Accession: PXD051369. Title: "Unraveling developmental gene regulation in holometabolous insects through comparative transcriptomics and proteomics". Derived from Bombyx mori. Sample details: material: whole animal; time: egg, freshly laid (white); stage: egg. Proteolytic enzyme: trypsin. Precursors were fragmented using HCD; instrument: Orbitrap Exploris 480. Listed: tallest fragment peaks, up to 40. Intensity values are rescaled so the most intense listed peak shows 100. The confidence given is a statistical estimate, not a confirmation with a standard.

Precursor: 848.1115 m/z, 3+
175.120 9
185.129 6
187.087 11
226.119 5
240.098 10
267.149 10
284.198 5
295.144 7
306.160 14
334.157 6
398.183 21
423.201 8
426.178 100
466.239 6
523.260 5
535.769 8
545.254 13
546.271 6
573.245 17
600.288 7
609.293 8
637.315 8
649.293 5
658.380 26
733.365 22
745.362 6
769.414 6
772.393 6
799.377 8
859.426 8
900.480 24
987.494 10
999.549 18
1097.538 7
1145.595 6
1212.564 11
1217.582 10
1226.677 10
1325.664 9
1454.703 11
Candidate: TSPHPEPLQTEVNLVNQPSDVLK (90%)
Molecular formula: C111H180N30O38 | Theoretical neutral mass: 2541.3075 Da | Precursor mass error: +2.0 ppm | Intensity explained: 31% | Protein: RNA transcription, translation and transport factor protein (A0A8R1WPY2)
Fragment ions: y6 = 658.380; y8 = 900.480; y9 = 999.549; y11 = 1226.677; b4 = 423.201; b6 = 649.293; b8 = 859.426; b9 = 987.494; b11 = 1217.582; b11(2+) = 609.293; b14(2+) = 772.393; y7-17 = 769.414; b10-18(2+) = 535.769; b11-18(2+) = 600.288
Another precursor seems to contribute: KLEIDANLAFDQYR (2+, m/z 848.44): y1 = 175.120; y3 = 466.239; y6 = 799.377; y9 = 1097.538; y10 = 1212.564; y12 = 1454.703